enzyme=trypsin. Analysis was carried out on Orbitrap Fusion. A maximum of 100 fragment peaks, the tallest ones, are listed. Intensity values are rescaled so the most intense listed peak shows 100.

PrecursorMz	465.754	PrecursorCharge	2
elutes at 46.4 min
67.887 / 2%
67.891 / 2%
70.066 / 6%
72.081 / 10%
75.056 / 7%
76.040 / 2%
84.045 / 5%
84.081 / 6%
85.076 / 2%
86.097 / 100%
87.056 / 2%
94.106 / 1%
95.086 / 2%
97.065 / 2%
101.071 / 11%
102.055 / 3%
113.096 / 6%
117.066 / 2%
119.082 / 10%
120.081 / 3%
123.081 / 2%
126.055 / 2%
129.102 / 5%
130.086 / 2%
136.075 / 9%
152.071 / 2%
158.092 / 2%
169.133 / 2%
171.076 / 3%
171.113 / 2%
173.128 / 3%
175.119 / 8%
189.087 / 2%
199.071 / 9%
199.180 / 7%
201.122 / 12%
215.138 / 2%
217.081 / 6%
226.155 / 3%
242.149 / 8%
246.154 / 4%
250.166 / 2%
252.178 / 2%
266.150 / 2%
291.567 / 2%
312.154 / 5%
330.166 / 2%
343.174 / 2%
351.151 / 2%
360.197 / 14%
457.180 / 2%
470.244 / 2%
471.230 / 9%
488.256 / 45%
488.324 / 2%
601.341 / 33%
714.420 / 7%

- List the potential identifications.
  ESLLQNAR
Estimated confidence: 0.99

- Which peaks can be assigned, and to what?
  {"y1": 175.119, "y2": 246.154, "y3": 360.197, "y4": 488.256, "y5": 601.341, "y6": 714.420, "b2": 217.081, "b3": 330.166, "y1-17": 158.092, "y3-17": 343.174, "y4-18": 470.244, "y4-17": 471.230, "b2-18": 199.071, "b3-18": 312.154, "a1": 102.055, "a2": 189.087, "int SL-28": 173.128, "int SL": 201.122, "int LQ": 242.149, "E-18 immonium": 84.045, "L/I immonium": 86.097, "N immonium": 87.056, "Q immonium": 101.071}

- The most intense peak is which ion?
  The signal at m/z 86.097 corresponds to L/I immonium, namely the immonium ion of leucine or isoleucine.

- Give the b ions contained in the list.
  b2 and b3.

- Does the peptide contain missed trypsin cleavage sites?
  It has none.

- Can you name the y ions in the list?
  y1, y2, y3, y4, y5 and y6.